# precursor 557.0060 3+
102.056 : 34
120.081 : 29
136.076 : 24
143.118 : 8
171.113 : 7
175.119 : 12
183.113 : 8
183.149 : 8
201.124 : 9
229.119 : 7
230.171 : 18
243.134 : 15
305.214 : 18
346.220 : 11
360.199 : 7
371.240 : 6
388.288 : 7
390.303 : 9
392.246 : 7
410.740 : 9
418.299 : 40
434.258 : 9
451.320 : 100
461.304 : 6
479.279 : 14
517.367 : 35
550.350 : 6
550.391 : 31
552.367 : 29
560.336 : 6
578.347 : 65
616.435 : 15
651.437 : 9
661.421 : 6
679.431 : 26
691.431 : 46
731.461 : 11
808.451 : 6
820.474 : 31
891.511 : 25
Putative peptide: [+304.2071]-SSVLEAVEVK[+304.2071] (very strong)
Elemental formula: C62[13C]14H131N13[15N]4O23
Theoretical neutral mass: 1667.9955 Da
Backbone bonds with an ion: 9 of 9
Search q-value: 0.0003
Precursor neutral mass: 1667.996 Da
Residues whose order the peaks leave open: none
Ion assignments:
102.056 : 34 [E immonium]
120.081 : 29 [n/a]
136.076 : 24 [n/a]
143.118 : 8 [internal-AV-CO]
171.113 : 7 [internal-AV]
175.119 : 12 [n/a]
183.113 : 8 [n/a]
183.149 : 8 [n/a]
201.124 : 9 [internal-VE-CO]
229.119 : 7 [internal-VE]
230.171 : 18 [n/a]
243.134 : 15 [internal-LE]
305.214 : 18 [whole tag]
346.220 : 11 [n/a]
360.199 : 7 [n/a]
371.240 : 6 [n/a]
388.288 : 7 [n/a]
390.303 : 9 [n/a]
392.246 : 7 [b1]
410.740 : 9 [n/a]
418.299 : 40 [n/a]
434.258 : 9 [n/a]
451.320 : 100 [y1]
461.304 : 6 [n/a]
479.279 : 14 [b2]
517.367 : 35 [n/a]
550.350 : 6 [a3]
550.391 : 31 [y2]
552.367 : 29 [n/a]
560.336 : 6 [b3-H2O]
578.347 : 65 [b3]
616.435 : 15 [n/a]
651.437 : 9 [n/a]
661.421 : 6 [y3-H2O]
679.431 : 26 [y3]
691.431 : 46 [b4]
731.461 : 11 [n/a]
808.451 : 6 [n/a]
820.474 : 31 [b5]
891.511 : 25 [b6]

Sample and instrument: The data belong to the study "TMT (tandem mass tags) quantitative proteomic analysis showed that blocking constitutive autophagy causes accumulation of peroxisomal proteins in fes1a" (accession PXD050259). Species sampled: Arabidopsis thaliana. The sample: material: seedlings; medium: MS solid medium. Proteins were subjected to digestion with trypsin. MS/MS on Q Exactive HF, fragmentation by HCD.